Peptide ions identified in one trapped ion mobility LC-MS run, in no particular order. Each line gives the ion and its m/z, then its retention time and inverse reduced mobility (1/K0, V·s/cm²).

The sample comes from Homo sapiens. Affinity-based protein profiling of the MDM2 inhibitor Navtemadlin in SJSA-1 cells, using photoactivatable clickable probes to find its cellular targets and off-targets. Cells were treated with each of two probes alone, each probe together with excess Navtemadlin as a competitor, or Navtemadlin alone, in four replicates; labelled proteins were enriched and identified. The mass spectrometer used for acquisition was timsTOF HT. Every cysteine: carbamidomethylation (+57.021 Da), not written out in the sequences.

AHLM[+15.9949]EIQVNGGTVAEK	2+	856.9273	7.8	1.130
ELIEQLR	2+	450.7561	8.6	0.862
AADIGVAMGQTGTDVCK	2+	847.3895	9.3	1.130